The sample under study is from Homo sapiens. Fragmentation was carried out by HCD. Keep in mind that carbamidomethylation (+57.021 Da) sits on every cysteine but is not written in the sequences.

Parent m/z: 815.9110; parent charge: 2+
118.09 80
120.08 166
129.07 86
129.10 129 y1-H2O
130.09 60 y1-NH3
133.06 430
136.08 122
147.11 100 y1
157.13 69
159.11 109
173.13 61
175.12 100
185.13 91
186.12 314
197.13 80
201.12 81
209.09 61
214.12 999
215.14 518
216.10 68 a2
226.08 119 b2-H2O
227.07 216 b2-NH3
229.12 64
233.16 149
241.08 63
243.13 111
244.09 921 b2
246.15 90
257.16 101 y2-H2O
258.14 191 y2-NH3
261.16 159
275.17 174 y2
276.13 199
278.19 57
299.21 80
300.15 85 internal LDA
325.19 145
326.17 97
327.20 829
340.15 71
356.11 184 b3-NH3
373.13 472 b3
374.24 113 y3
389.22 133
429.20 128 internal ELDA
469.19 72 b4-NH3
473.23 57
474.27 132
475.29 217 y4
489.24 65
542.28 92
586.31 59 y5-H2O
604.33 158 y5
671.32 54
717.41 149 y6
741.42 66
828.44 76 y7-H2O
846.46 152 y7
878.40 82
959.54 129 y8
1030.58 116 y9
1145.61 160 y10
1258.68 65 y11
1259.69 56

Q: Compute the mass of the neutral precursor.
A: It comes to 1629.807 Da, via (m/z − 1.00728) × 2.

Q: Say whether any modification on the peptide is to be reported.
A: No, there is none to report.

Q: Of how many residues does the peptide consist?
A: 14 residues in total.

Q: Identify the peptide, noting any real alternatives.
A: DQELDALEIETVQK
How sure: almost certain, 99%